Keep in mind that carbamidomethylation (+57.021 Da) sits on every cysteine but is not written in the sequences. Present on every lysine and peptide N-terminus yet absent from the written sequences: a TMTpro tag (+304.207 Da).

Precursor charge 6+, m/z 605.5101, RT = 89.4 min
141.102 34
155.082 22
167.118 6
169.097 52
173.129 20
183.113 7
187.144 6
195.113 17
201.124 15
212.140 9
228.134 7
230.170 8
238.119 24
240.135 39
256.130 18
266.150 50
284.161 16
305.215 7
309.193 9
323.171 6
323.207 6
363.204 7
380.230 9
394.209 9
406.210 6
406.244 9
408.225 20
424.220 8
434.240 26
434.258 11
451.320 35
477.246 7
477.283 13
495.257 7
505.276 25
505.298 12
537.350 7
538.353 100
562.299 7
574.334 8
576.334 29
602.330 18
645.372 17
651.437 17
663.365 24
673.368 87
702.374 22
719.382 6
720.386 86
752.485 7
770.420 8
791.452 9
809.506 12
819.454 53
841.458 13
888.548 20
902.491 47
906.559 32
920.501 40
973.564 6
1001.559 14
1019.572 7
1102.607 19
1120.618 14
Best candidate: EAASGVTVTVTGPPAAPAPAPPAPAAPAPGTLSK
Posterior probability: 90%
PTMs: only the fixed ones | Chemical formula: C151[13C]14H269N37[15N]4O49 | Calculated mass: 3627.0169 Da | Mass error: +0.0 ppm | Share of listed intensity explained: 77% | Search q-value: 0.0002 | Species: Rattus norvegicus | Measured neutral mass: 3627.017 Da
Interpreted peaks:
141.102 34 int. PA-CO
155.082 22 int. GP
167.118 6 int. PP-CO
169.097 52 int. PA
173.129 20 int. VT-CO
183.113 7 int. VT-H2O
187.144 6 ?
195.113 17 int. PP
201.124 15 int. VT
212.140 9 ?
228.134 7 ?
230.170 8 ?
238.119 24 int. TGP-H2O
240.135 39 int. PAA
256.130 18 int. TGP
266.150 50 int. PPA
284.161 16 ?
305.215 7 tag ion
309.193 9 ?
323.171 6 int. GPPA
323.207 6 ?
363.204 7 int. PAPP
380.230 9 ?
394.209 9 ?
406.210 6 ?
406.244 9 ?
408.225 20 int. PAAPA
424.220 8 int. PAPGT
434.240 26 int. PPAAP
434.258 11 b1
451.320 35 y1
477.246 7 ?
477.283 13 ?
495.257 7 ?
505.276 25 int. PPAAPA
505.298 12 b2
537.350 7 ?
538.353 100 y2
562.299 7 ?
574.334 8 ?
576.334 29 b3
602.330 18 ?
645.372 17 ?
651.437 17 y3
663.365 24 b4
673.368 87 ?
702.374 22 b5-H2O
719.382 6 ?
720.386 86 b5
752.485 7 y4
770.420 8 ?
791.452 9 ?
809.506 12 y5
819.454 53 b6
841.458 13 ?
888.548 20 y6-H2O
902.491 47 b7-H2O
906.559 32 y6
920.501 40 b7
973.564 6 ?
1001.559 14 b8-H2O
1019.572 7 b8
1102.607 19 b9-H2O
1120.618 14 b9

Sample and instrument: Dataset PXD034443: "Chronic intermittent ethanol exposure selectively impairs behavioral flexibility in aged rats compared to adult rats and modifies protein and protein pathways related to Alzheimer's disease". Species sampled: Rattus norvegicus. Sample details: material: hippocampus; time: young adult (8 weeks old at start); tmt mix: ethanol gavage and water gavage rats; fraction: 2. Proteolysis was carried out with trypsin. The spectra were recorded on Q Exactive HF.